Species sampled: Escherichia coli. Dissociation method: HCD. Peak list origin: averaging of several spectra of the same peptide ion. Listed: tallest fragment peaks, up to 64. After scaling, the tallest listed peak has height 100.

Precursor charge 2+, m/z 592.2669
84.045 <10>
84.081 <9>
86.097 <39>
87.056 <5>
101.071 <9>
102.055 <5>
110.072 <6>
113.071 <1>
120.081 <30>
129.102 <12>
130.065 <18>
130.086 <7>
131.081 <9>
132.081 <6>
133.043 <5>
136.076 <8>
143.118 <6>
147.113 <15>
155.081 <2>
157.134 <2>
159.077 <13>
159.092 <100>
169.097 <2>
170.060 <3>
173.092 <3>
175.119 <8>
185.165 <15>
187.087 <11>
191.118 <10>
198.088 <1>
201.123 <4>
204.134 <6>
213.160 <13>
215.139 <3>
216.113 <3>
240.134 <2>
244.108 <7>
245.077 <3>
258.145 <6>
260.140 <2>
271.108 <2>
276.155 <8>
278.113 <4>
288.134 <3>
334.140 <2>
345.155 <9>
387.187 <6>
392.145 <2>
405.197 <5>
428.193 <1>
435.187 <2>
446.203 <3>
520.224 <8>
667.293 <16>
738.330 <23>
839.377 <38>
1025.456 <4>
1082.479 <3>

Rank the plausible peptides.
TGWTAFDEEK - confident, 99%

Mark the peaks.
imm W (159.09); y(7) (839.38); imm F (120.08); y(6) (738.33); y(5) (667.29); y(1) (147.11); b(2) (159.08); y(1)-H2O (129.10); imm E-H2O (84.05); imm K-NH3 (84.08); b(3) (345.16); a(2) (131.08); y(2) (276.16); y(4) (520.22); internal-GW (244.11); y(1)-NH3 (130.09); y(3)-H2O (387.19); y(2)-H2O (258.15); y(3) (405.20); imm E (102.06); y(8) (1025.46); b(4) (446.20); internal-GW-CO (216.11); y(9) (1082.48); internal-TA (173.09); internal-DE (245.08); internal-WT (288.13); internal-TAFD (435.19); internal-WT-CO (260.14); internal-TA-H2O (155.08); internal-FDE (392.15); internal-AFD (334.14); b(4)-H2O (428.19)